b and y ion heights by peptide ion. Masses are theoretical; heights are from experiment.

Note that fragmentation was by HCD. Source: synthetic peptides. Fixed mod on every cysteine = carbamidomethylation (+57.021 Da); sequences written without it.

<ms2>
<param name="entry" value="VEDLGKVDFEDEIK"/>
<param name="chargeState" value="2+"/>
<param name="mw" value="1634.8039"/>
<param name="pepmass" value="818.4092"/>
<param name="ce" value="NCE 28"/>
<mz_values>147.113 229.118 260.197 344.145 389.239 457.229 504.266 514.251 561.787 590.298 624.293 633.309 642.346 646.840 688.814 704.354 741.414 768.875 780.377 856.441 895.404 994.473 1003.509 1122.568 1132.552 1179.589 1247.579 1292.673 1376.622 1407.700 1489.706</mz_values>
<intensity_values>430 350 500 999 200 190 210 130 80 190 100 100 160 519 120 889 300 450 350 270 559 859 80 220 110 799 260 130 390 220 160</intensity_values>
<assignment>"y1" "b2" "y2" "b3" "y3" "b4" "y4" "b5" "y9^2+" "y10^2+" "b11^2+" "y5" "b6" "y11^2+" "b12^2+" "y12^2+" "b7" "y13^2+" "y6" "b8" "y7" "y8" "b9" "y9" "b10" "y10" "b11" "y11" "b12" "y12" "b13"</assignment>
</ms2>

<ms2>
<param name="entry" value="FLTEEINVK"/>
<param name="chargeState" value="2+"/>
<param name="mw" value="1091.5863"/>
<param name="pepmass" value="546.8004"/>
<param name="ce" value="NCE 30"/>
<mz_values>147.113 246.181 261.160 360.224 362.207 416.724 473.308 602.351 731.393 832.441 945.525</mz_values>
<intensity_values>30 20 240 90 30 30 70 150 190 999 110</intensity_values>
<assignment>"y1" "y2" "b2" "y3" "b3" "y7^2+" "y4" "y5" "y6" "y7" "y8"</assignment>
</ms2>

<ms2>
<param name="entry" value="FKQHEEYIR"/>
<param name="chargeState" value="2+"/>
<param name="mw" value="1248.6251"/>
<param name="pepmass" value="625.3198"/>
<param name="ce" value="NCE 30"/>
<mz_values>175.119 276.171 404.229 423.709 487.738 541.288 551.786 580.309 709.352 846.410 974.469</mz_values>
<intensity_values>270 380 340 110 100 70 410 200 390 999 619</intensity_values>
<assignment>"y1" "b2" "b3" "y6^2+" "y7^2+" "b4" "y8^2+" "y4" "y5" "y6" "y7"</assignment>
</ms2>

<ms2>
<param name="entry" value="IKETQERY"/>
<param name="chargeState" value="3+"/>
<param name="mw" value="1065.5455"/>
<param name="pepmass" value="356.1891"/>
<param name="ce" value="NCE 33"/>
<mz_values>182.081 338.182 371.229 467.225 477.238 595.283 696.331 825.374</mz_values>
<intensity_values>227 494 124 968 330 299 989 999</intensity_values>
<assignment>"y1" "y2" "b3" "y3" "y7^2+" "y4" "y5" "y6"</assignment>
</ms2>

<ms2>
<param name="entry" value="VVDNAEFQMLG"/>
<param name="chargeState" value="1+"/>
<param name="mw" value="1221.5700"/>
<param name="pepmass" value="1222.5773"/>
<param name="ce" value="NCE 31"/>
<mz_values>199.144 314.171 428.214 448.222 499.251 628.294 775.362 903.421 1034.461</mz_values>
<intensity_values>220 210 240 130 999 549 300 350 330</intensity_values>
<assignment>"b2" "b3" "b4" "y4" "b5" "b6" "b7" "b8" "b9"</assignment>
</ms2>

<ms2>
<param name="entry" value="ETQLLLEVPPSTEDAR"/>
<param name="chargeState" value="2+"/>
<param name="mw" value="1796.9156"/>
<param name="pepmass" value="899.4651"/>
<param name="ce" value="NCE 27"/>
<mz_values>246.156 359.156 472.240 585.324 591.273 678.305 698.408 775.358 827.451 872.411 926.519 971.479 1100.522 1213.606 1326.690 1439.774</mz_values>
<intensity_values>70 90 140 110 10 20 80 30 70 999 50 180 210 240 100 10</intensity_values>
<assignment>"y2" "b3" "b4" "b5" "y5" "y6" "b6" "y7" "b7" "y8" "b8" "y9" "y10" "y11" "y12" "y13"</assignment>
</ms2>

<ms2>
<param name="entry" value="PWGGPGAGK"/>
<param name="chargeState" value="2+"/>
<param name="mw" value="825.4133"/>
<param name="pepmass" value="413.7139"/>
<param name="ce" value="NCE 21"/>
<mz_values>147.113 204.134 284.139 341.161 365.188 398.182 429.246 486.267 543.289 623.294 729.368</mz_values>
<intensity_values>40 50 440 30 40 20 40 50 999 40 589</intensity_values>
<assignment>"y1" "y2" "b2" "b3" "y8^2+" "b4" "y5" "y6" "y7" "b7" "y8"</assignment>
</ms2>

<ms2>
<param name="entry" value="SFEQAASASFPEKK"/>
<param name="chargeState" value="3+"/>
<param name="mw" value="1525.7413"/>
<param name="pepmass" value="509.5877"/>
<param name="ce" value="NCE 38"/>
<mz_values>147.113 235.108 251.155 275.208 324.689 364.150 403.724 404.250 447.240 482.759 492.209 501.303 518.277 563.246 634.283 648.372 735.404 806.441 893.473 964.510 1035.547</mz_values>
<intensity_values>120 300 60 410 10 60 20 60 50 30 40 999 20 60 20 190 260 180 280 150 140</intensity_values>
<assignment>"y1" "b2" "y4^2+" "y2" "y5^2+" "b3" "y7^2+" "y3" "y8^2+" "y9^2+" "b4" "y4" "y10^2+" "b5" "b6" "y5" "y6" "y7" "y8" "y9" "y10"</assignment>
</ms2>

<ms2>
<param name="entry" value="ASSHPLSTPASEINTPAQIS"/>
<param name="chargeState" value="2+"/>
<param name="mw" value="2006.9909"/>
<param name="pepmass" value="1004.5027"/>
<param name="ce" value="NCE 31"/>
<mz_values>106.050 110.071 219.134 347.193 383.167 418.230 480.220 515.282 518.757 583.278 593.304 616.330 639.820 680.336 696.841 730.373 747.365 781.384 795.892 831.410 878.437 895.439 949.474 951.981 1036.506 1165.548 1227.622 1278.632 1392.675 1493.723 1661.813</mz_values>
<intensity_values>83 62 62 167 395 21 62 999 21 146 250 187 62 167 62 42 271 437 21 146 62 42 167 21 83 333 21 354 271 375 42</intensity_values>
<assignment>"y1" "Imm-H" "y2" "y3" "b4" "y4" "b5" "y5" "b11^2+" "b12^2+" "b6" "y6" "b13^2+" "b7" "b14^2+" "y7" "b15^2+" "b8" "b16^2+" "b17^2+" "b9" "b18^2+" "b10" "b19^2+" "b11" "b12" "y12" "b13" "b14" "b15" "b17"</assignment>
</ms2>

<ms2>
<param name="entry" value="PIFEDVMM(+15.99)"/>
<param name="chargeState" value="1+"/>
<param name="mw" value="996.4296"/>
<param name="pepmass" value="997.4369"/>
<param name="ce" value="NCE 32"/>
<mz_values>166.053 211.144 297.094 358.213 396.162 487.255 511.189 602.282 701.350 832.391</mz_values>
<intensity_values>150 440 340 230 30 270 30 999 260 40</intensity_values>
<assignment>"y1" "b2" "y2" "b3" "y3" "b4" "y4" "b5" "b6" "b7"</assignment>
</ms2>